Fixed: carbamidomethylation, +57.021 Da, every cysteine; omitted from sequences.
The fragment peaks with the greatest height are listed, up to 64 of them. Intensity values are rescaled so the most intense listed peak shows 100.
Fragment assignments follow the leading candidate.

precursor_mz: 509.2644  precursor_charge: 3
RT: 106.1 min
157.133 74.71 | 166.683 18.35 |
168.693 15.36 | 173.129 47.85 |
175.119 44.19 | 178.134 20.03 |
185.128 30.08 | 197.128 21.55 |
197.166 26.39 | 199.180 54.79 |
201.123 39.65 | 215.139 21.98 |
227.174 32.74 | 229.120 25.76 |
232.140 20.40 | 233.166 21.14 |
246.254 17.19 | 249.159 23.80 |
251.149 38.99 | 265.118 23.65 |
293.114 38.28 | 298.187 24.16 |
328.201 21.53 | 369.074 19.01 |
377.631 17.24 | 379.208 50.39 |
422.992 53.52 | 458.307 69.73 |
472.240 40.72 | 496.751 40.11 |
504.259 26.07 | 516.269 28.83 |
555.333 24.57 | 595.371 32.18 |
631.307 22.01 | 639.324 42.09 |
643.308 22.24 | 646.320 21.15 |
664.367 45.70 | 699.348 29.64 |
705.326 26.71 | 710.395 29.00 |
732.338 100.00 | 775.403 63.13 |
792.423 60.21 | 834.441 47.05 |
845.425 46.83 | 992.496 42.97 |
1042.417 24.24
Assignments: y1 = 175.119, y2 = 232.140, y3 = 379.208, y4 = 516.269, y6 = 732.338, y7 = 845.425, y8 = 992.496, y8(2+) = 496.751, y11(2+) = 699.348
Interpretation: KLYEFLSEHFGR, 99%
PTMs: none | Elemental formula: C72H104N18O19 | Monoisotopic mass: 1524.7725 Da | Precursor mass error: -0.7 ppm | Share of listed intensity explained: 23% | Source protein: DUF1122 domain-containing protein (aq_1966, O67778) | Protein's organism: Aquifex aeolicus | Residues the ladder does not order: L2-E4, S7-E8

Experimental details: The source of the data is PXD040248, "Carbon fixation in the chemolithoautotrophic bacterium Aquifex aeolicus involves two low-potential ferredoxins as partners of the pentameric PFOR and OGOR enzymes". The sample derives from Aquifex aeolicus. Experimental condition: strain: VF5; material: cells; medium: SME mineral medium with H2/CO2 and thiosulfate; time: late exponential phase; extract: soluble fraction. Proteins were cut into peptides with trypsin. Setup: Q Exactive, HCD.